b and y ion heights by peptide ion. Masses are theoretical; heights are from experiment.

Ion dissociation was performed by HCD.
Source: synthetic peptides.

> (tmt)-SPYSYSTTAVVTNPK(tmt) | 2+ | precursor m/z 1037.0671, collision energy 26
317.202	39	b1
376.276	6	y1
473.328	100	y2
577.318	7	b3
587.371	20	y3
664.350	12	b4
688.419	31	y4
787.488	27	y5
827.414	12	b5
878.970	16	y14++
886.556	13	y6
914.446	3	b6
957.593	11	y7
1058.641	6	y8
1116.541	7	b8
1159.688	5	y9
1187.578	8	b9
1246.720	8	y10
1286.647	13	b10
1385.715	8	b11
1486.763	3	b12
1600.806	6	b13

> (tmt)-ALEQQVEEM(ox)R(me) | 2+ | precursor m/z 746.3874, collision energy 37
189.135	75	y1
301.207	100	b1
336.170	14	y2
414.291	58	b2
465.213	6	y3
543.334	68	b3
594.255	1	y4
671.393	87	b4
693.324	3	y5
799.451	68	b5
821.382	1	y6
898.520	34	b6
949.441	2	y7
1027.562	39	b7
1078.483	2	y8
1156.605	36	b8
1191.567	2	y9
1303.640	2	b9

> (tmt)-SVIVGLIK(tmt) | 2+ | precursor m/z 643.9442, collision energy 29
317.202	29	b1
376.276	62	y1
416.271	57	b2
489.360	27	y2
529.355	77	b3
602.444	17	y3
628.423	94	b4
659.465	100	y4
685.445	22	b5
758.534	65	y5
798.529	43	b6
871.618	52	y6
911.613	31	b7
970.686	26	y7

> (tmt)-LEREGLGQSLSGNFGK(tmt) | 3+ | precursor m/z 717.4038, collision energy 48
314.703	19	b3++
343.254	53	b1
376.276	54	y1
379.224	5	b4++
407.735	8	b5++
433.297	100	y2
464.277	5	b6++
472.297	45	b2
492.787	9	b7++
556.817	16	b8++
580.366	26	y3
628.398	6	b3
656.875	3	b10++
694.409	6	y4
700.391	7	b11++
751.430	11	y5
785.923	2	b13++
814.462	5	b5
838.462	14	y6
984.568	11	b7
1112.626	3	b8
1199.658	3	b9